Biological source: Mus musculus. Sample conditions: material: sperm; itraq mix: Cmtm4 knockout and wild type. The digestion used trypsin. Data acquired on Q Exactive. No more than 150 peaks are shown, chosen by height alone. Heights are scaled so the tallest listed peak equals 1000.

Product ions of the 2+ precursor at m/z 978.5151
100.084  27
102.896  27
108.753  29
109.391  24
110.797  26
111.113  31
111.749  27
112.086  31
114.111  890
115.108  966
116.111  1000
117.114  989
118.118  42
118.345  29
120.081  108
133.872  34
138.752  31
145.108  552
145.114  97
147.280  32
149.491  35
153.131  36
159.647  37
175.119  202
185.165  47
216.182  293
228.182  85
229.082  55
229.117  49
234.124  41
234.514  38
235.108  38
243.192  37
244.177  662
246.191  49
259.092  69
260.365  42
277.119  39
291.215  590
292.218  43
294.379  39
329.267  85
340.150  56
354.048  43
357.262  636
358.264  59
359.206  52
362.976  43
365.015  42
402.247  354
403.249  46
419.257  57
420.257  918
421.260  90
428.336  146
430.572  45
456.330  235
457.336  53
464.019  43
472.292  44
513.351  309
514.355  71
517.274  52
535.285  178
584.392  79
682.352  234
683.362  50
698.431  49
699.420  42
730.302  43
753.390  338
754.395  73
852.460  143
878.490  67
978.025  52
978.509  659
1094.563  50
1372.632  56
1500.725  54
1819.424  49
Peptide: [+144.1021]-VLVGAN[+0.9840]FEEVAFDEK[+144.1021] (fairly confident)
Modifications: an iTRAQ 4-plex tag on the N-terminus, deamidation on N6 and an iTRAQ 4-plex tag on K15 | Chemical formula: C84[13C]6H138N18[15N]2O28 | Calculated mass: 1955.0131 Da | Matched intensity: 84% | Bond coverage: 12 of 14 | Taxon: Mus musculus | Precursor neutral mass: 1955.016 Da
Peaks accounted for: reporter = 114.11, reporter = 115.11, reporter = 116.11, reporter = 117.11, reporter 13C = 118.12, F immonium = 120.08, tag ion = 145.11, a1 = 216.18, internal EV = 229.12, b1 = 244.18, internal EE = 259.09, internal FE = 277.12, y1 = 291.22, y1 13C = 292.22, a2 = 329.27, b2 = 357.26, b2 13C = 358.26, y2-H2O = 402.25, y2-H2O 13C = 403.25, y2 = 420.26, y2 13C = 421.26, a3 = 428.34, b3 = 456.33, b3 13C = 457.34, b4 = 513.35, b4 13C = 514.36, y3-H2O = 517.27, y3 = 535.29, b5 = 584.39, y4 = 682.35, b6 = 699.42, y5 = 753.39, y5 13C = 754.40, y6 = 852.46, parent(2+) = 978.51, y10 = 1372.63